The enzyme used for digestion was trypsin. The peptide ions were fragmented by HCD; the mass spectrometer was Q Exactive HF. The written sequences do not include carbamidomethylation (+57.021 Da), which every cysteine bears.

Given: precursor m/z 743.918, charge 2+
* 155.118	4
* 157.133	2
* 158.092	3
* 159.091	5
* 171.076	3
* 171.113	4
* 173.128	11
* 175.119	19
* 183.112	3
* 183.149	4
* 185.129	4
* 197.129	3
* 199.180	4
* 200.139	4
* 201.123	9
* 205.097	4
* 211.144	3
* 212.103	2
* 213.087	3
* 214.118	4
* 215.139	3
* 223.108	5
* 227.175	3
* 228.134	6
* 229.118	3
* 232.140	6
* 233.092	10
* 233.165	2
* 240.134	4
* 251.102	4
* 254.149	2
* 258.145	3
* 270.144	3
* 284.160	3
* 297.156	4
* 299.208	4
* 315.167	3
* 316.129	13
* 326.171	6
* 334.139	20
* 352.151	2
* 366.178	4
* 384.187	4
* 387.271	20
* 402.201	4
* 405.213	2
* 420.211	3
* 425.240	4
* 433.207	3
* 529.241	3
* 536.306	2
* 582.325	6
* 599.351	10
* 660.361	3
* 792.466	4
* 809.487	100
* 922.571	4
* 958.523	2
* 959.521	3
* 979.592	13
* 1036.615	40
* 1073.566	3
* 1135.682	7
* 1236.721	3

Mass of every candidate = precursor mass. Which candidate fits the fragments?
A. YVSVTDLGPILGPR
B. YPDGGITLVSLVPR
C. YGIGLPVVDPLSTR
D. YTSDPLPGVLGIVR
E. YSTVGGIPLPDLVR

E
Matched b and y fragment ions: 1 for A, 1 for B, 1 for C, 4 for D and 11 for E.

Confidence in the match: very strong
Ion assignments: 158.092: y1-NH3, 171.113: int GI, 173.128: int TV-CO, 175.119: y1, 183.112: int TV-H2O, 183.149: int IP-CO, 201.123: int TV, 211.144: int IP, 213.087: int PD, 214.118: int VGG, 223.108: a2, 228.134: int GGI, 229.118: int DL, 233.092: b2-H2O, 240.134: int TVG-H2O, 251.102: b2, 258.145: int TVG, 315.167: int TVGG, 326.171: int LPD, 334.139: b3-H2O, 352.151: b3, 387.271: y3, 425.240: int PDLV, 433.207: b4-H2O, 536.306: int PLPDL, 582.325: y5-NH3, 599.351: y5, 792.466: y7-NH3, 809.487: y7, 922.571: y8, 979.592: y9, 1036.615: y10, 1135.682: y11, 1236.721: y12